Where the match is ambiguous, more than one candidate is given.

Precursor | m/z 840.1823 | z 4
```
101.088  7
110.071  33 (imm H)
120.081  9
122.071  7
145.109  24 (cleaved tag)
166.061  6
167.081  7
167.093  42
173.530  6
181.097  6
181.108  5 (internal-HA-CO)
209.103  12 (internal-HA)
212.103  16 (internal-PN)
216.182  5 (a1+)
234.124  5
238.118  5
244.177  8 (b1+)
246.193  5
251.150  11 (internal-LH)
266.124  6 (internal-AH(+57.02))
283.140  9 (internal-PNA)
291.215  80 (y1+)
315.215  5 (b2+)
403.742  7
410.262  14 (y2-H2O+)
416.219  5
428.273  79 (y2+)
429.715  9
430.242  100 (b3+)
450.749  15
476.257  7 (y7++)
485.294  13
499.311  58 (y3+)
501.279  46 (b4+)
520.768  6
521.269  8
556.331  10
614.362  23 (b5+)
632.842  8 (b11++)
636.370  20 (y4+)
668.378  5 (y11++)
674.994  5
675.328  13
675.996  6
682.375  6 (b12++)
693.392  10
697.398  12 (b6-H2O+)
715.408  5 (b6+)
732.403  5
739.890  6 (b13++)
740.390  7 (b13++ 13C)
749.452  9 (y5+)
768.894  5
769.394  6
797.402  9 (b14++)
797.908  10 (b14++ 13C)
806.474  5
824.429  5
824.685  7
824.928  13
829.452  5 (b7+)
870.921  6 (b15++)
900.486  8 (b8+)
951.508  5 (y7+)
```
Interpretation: (+144.10)-VADALTNAVAH(+57.02)VDDM(+15.99)PNALSALSDLHAHK(+144.10)
Assignment confidence: likely
Next best: (+144.10)-VADALTNAVAH(+57.02)VDDMP(+15.99)NALSALSDLHAHK(+144.10) [long shot]
The peaks do not settle the modification site.

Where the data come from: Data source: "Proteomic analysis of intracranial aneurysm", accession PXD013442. In terms of species, the sample is from Homo sapiens. Sample conditions: material: brain vessel tissue; groups in itraq mix: control and three intracranial aneurysm subgroups (pooled). The protease used was trypsin. How were the spectra acquired? On LTQ Orbitrap, using HCD.